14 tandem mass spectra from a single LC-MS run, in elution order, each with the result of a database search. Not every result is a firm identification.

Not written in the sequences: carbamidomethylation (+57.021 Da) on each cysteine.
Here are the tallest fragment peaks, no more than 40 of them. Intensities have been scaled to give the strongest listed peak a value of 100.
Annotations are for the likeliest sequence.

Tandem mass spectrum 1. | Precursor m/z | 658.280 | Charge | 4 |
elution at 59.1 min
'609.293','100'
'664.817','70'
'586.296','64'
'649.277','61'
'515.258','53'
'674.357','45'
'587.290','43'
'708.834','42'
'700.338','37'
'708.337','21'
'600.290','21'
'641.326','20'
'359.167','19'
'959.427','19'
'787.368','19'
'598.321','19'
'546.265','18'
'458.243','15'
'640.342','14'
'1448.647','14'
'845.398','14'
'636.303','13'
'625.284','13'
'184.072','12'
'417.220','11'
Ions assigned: 417.220 y3 +NQR; 546.265 y4 +E; 674.357 y5 +K; 359.167 b3 +RSD; 458.243 b4 +V; 515.258 b5 +G; 586.296 b6 +A; 700.338 b7 +N; 787.368 b8 +S; 959.427 b10 +GD; 636.303 y12-H3PO4(2+); 664.817 y13-H3PO4(2+); 708.337 y14-H3PO4(2+)
Match: RSDVGANSGDGTSGGGS[Phospho]DDAIKENQR
Confidence: 98%

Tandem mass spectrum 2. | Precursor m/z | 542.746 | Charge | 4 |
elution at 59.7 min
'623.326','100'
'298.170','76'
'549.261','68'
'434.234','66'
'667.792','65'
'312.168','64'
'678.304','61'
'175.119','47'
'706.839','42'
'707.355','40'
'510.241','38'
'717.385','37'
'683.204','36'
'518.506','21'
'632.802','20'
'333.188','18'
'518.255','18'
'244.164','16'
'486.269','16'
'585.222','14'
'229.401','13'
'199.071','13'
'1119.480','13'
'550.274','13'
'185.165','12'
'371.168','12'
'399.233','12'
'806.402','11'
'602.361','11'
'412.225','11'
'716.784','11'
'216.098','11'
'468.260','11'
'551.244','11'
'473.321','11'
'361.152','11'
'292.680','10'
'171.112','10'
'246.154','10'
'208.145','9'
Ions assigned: 175.119 y1 +R; 246.154 y2 +A; 333.188 y3 +S; 434.234 y4 +T; 549.261 y5 +D; 678.304 y6 +E; 806.402 y7 +K; 716.784 y12(2+); 399.233 b3 +RLE; 486.269 b4 +S; 623.326 b5 +H; 312.168 b5(2+); 412.225 b7(2+) +LS; 1119.480 y10-H3PO4; 667.792 y12-H3PO4(2+); 468.260 b4-H2O; 632.802 b11-H3PO4(2+); 518.255 prec-H3PO4(4+); 216.098 int SQ; 518.506 prec-H3PO4(4+) isotope
Match: RLESHLSQES[Phospho]DKEDTSAR
Confidence: 90%
Next best: RLESHLS[Phospho]QESDKEDTSAR, 5%
The fragments leave the site open.

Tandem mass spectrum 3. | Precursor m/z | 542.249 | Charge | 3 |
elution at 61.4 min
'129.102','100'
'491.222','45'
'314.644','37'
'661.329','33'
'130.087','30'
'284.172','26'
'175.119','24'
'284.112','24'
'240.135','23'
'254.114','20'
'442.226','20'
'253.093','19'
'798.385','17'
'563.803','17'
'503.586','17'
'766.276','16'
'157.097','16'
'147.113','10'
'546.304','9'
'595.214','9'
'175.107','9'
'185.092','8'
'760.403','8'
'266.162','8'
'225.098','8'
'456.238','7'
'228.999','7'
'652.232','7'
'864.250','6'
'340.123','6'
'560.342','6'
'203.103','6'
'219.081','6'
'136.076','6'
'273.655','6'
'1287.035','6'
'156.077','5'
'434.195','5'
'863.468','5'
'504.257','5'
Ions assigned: 175.119 y1 +R; 434.195 y4 +GSD; 491.222 y5 +G; 314.644 y6(2+) +H; 798.385 y8 +GL; 456.238 y9(2+) +L; 563.803 y11(2+) +SK; 203.103 b2 +TT; 185.092 b2-H2O; 175.107 a2
Match: TTS[Phospho]ESKLGLHGGSDR
Confidence: 65%
Next best: T[Phospho]TSESKLGLHGGSDR, 15%; TT[Phospho]SESKLGLHGGSDR, 15%
The fragments leave the site open.

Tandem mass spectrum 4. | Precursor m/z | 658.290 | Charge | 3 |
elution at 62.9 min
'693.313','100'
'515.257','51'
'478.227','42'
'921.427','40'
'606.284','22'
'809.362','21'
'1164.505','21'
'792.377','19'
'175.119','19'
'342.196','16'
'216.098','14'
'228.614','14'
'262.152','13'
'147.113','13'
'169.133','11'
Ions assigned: 175.119 y1 +R; 262.152 y2 +S; 478.227 y4 +SE; 606.284 y5 +Q; 693.313 y6 +S; 792.377 y7 +V; 921.427 y8 +E; 1164.505 y10 +NE; 809.362 b7; 515.257 b5-H3PO4; 216.098 int SQ
Match: SRTST[Phospho]PVNEEVSQSESR
Confidence: 50%
Next best: SRTS[Phospho]TPVNEEVSQSESR, 25%; S[Phospho]RTSTPVNEEVSQSESR, 15%; SRT[Phospho]STPVNEEVSQSESR, 10%
The fragments leave the site open.

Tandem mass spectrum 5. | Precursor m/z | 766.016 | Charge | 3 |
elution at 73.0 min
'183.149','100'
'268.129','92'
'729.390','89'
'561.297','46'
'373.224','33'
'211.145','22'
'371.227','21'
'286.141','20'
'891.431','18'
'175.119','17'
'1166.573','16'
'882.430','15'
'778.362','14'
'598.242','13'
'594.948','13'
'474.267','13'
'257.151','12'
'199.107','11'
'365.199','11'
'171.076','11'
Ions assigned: 175.119 y1 +R; 373.224 y3 +PT; 474.267 y4 +T; 561.297 y5 +S; 729.390 y7 +PA; 365.199 y7(2+); 286.141 b3 +TSP; 171.076 b2-H2O; 268.129 b3-H2O; 183.149 int PI-CO; 199.107 int PT; 211.145 int PI
Match: TSPIPEGGTSSPTSTS[Phospho]PASTPTR
Confidence: 40%
Next best: TSPIPEGGTSS[Phospho]PTSTSPASTPTR, 15%; TSPIPEGGTSSPTS[Phospho]TSPASTPTR, 10%; TS[Phospho]PIPEGGTSSPTSTSPASTPTR, 5%
The fragments leave the site open.

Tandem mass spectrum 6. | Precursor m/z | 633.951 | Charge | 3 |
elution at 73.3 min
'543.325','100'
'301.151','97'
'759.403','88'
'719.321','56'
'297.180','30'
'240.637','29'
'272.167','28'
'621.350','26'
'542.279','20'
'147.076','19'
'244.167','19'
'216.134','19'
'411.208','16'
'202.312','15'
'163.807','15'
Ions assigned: 543.325 y5; 272.167 y5(2+); 759.403 y7 +SE; 719.321 b6; 542.279 y11-H3PO4(2+); 411.208 b4-H3PO4; 621.350 b6-H3PO4
Match: RGQS[Phospho]PISS[Phospho]PASEPSAIR
Confidence: 80%
Next best: RGQS[Phospho]PIS[Phospho]SPASEPSAIR, 5%
The fragments leave the site open.

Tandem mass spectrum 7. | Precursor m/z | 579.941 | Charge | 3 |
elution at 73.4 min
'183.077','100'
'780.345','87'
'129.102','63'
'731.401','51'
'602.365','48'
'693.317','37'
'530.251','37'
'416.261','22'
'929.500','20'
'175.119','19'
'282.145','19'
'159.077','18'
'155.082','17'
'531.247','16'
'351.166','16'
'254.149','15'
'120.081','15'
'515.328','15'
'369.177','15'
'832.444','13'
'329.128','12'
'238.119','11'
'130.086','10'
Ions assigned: 175.119 y1 +R; 416.261 y3 +QL; 515.328 y4 +V; 602.365 y5 +S; 731.401 y6 +E; 832.444 y7 +T; 929.500 y8 +P; 159.077 a2
Match: DAS[Phospho]PEKTPTESVQLR
Confidence: 80%
Next best: DASPEKT[Phospho]PTESVQLR, 15%
The fragments leave the site open.

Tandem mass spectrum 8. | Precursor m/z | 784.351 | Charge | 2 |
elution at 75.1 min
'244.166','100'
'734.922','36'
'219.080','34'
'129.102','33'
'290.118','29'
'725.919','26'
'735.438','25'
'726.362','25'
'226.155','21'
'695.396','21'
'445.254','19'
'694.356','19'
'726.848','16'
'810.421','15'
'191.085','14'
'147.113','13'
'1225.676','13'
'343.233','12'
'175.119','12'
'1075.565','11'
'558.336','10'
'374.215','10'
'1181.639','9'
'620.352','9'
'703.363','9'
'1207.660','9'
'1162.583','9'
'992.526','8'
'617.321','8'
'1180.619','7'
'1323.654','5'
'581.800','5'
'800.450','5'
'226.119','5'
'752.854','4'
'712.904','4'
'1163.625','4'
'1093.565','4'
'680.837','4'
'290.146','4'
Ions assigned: 175.119 y1 +R; 374.215 y4 +GAA; 445.254 y5 +A; 558.336 y6 +L; 695.396 y7 +H; 810.421 y8 +D; 219.080 b2 +M[Oxidation]A; 290.118 b3 +A; 992.526 y10-H3PO4; 226.119 b3-CH4SO; 191.085 a2
Match: M[Oxidation]AASTS[Phospho]IDHLAGAAR
Confidence: 85%
Next best: M[Oxidation]AAST[Phospho]SIDHLAGAAR, 10%
The fragments leave the site open.

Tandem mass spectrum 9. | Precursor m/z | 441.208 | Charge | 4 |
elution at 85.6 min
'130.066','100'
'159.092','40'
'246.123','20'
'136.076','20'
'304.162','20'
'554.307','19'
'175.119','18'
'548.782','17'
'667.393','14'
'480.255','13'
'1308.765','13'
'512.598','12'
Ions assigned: 175.119 y1 +R; 304.162 y2 +E; 554.307 y4 +LH; 667.393 y5 +L; 480.255 y7(2+) +YE; 548.782 y8(2+) +H; 246.123 a2; 136.076 imm Y; 159.092 imm W
Match: SWS[Phospho]PKHYELLHER
Confidence: 75%
Next best: S[Phospho]WSPKHYELLHER, 20%
The fragments leave the site open.

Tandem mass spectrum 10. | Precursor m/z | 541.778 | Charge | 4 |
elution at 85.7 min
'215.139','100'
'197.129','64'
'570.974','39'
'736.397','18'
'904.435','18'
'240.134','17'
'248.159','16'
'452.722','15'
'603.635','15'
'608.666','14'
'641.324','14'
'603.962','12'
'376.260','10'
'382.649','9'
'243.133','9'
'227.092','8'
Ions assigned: 248.159 y2 +TK; 376.260 y3 +K; 904.435 y8; 452.722 y8(2+); 736.397 y13(2+); 603.635 y16(3+) +GLS[Phospho]; 641.324 y17(3+) +L; 243.133 b2 +EI; 215.139 a2
Match: EILGLS[Phospho]PDKVKPNSDDKTK
Confidence: 90%

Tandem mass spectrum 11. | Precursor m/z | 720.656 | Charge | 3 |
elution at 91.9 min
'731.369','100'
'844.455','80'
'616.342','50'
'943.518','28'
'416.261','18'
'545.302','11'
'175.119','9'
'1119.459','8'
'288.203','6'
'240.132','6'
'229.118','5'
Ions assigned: 175.119 y1 +R; 288.203 y2 +I; 416.261 y3 +Q; 545.302 y4 +E; 616.342 y5 +A; 731.369 y6 +D; 844.455 y7 +I; 943.518 y8 +V; 240.132 b2-H2O; 1119.459 b10-H3PO4; 229.118 int EV
Match: EKS[Phospho]FETGNDEVIDAEQIR
Confidence: 55%
Next best: EKSFET[Phospho]GNDEVIDAEQIR, 35%
The fragments leave the site open.

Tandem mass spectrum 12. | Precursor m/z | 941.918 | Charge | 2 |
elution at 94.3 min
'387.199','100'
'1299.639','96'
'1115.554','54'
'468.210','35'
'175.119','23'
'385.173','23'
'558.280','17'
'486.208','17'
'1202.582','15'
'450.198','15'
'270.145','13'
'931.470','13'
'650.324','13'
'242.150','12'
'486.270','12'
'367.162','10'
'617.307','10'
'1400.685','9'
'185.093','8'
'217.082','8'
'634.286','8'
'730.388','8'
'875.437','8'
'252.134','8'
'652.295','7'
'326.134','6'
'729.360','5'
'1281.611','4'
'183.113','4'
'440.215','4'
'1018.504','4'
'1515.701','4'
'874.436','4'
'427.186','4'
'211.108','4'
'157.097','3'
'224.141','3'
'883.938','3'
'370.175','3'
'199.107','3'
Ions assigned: 175.119 y1 +R; 387.199 y3 +PD; 486.270 y4 +V; 617.307 y5 +M; 730.388 y6 +L; 874.436 y8 +GS; 931.470 y9 +G; 1018.504 y10 +S; 1115.554 y11 +P; 558.280 y11(2+); 1202.582 y12 +S; 1299.639 y13 +P; 650.324 y13(2+); 1400.685 y14 +T; 1515.701 y15 +D; 370.175 y3-NH3; 1281.611 y13-H2O; 270.145 b3-H3PO4; 385.173 b4-H3PO4; 157.097 int PS-CO; 185.093 int PS; 199.107 int TP; 217.082 int DT
Match: SS[Phospho]LDTPSPSGGSLMVPDR
Confidence: 55%
Next best: S[Phospho]SLDTPSPSGGSLMVPDR, 40%
The fragments leave the site open.

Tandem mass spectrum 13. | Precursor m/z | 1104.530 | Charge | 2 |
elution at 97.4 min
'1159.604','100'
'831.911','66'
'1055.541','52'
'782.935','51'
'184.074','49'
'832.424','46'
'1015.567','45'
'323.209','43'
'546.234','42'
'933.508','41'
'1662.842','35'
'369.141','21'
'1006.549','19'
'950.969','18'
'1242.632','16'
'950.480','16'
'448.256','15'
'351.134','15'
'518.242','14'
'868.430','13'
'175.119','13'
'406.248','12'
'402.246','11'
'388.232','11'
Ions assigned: 175.119 y1 +R; 402.246 y3 +LN; 933.508 y8; 1159.604 y10 +PE; 1662.842 y14; 831.911 y14(2+); 546.234 b5; 868.430 b8 +PPK; 1242.632 y11-H3PO4; 782.935 y14-H3PO4(2+); 950.480 y17-H3PO4(2+); 448.256 b5-H3PO4; 1055.541 prec-H3PO4(2+); 323.209 int PPK
Match: LPS[Phospho]PAPPKT[Phospho]PEPAYTVLNR
Confidence: 90%

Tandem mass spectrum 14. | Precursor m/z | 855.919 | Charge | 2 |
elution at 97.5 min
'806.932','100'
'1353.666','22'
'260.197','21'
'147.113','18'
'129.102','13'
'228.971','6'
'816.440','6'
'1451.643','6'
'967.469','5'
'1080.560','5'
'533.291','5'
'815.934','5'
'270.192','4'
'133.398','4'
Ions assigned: 147.113 y1 +K; 260.197 y2 +L; 533.291 y5 +TGD; 270.192 b2 +RL; 1451.643 b12; 129.102 y1-H2O; 1080.560 b9-H3PO4; 1353.666 b12-H3PO4; 806.932 prec-H3PO4(2+)
Match: RLS[Phospho]IEQEEITGDLK
Confidence: 90%

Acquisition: Sampled organism(s): Caenorhabditis elegans. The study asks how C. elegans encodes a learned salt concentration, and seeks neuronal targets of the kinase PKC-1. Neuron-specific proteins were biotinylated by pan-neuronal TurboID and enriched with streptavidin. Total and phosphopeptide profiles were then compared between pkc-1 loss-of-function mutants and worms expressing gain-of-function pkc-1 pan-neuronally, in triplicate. Conditions of this sample: material: whole animals, neuronal proteins labelled by TurboID; genotype: pan-neuronal pkc-1(A160E) gain of function; pan-neuronal TurboID; time: young adult; extract: streptavidin-enriched proteins, phosphopeptides. Digestion enzyme: trypsin. The spectra come from Q Exactive HF, and fragmentation was by HCD.